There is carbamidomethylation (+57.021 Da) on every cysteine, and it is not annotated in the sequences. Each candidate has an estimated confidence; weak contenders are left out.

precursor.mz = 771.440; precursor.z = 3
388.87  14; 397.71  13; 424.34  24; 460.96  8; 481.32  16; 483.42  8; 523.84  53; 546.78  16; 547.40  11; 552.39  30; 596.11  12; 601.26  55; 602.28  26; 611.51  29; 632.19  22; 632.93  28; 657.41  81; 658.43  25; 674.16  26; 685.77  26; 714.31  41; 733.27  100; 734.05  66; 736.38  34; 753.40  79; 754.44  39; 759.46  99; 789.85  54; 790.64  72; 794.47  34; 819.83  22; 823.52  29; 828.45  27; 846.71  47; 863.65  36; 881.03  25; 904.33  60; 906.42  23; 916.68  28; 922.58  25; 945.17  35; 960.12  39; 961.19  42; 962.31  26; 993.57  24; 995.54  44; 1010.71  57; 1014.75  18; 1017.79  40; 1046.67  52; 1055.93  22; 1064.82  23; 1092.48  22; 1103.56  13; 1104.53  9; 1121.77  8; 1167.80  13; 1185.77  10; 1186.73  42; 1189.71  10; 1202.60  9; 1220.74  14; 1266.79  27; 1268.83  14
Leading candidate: GAIVAAGAIVTQDVPAGAVVAGTPAK[Label:13C(6)15N(2)] (90%)
Modifications: a heavy SILAC label on K26 | Chemical formula: C96[13C]6H174N26[15N]2O32 | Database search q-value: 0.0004 | Neutral mass: 2311.298 Da | Stretches of unproven order: G1-A6, G7-A8, I9-V10, T11-D13, P15-V20, P24-K26
Annotated peaks:
| m/z | ion |
|---|---|
| 424.34 | y4+ |
| 481.32 | y5+ |
| 483.42 | b6+ |
| 523.84 | y12++ |
| 552.39 | y6+ |
| 611.51 | b8+ |
| 823.52 | b10+ |
| 881.03 | b20++ |
| 916.68 | b21++ |
| 945.17 | b22++ |
| 995.54 | b23++ |
| 1046.67 | y12+ |
| 1167.80 | b13+ |
| 1266.79 | b14+ |

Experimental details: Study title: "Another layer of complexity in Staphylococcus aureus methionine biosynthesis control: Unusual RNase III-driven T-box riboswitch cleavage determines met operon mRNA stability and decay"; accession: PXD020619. Species: Staphylococcus aureus subsp. aureus str. Newman. Conditions of this sample: strain: Newman; material: cells; medium: chemically defined medium without methionine; treatment: methionine addition after methionine deprivation; dose: 10 mM methionine. enzyme=trypsin. Fragment masses are of low resolution, good to about 0.5 m/z.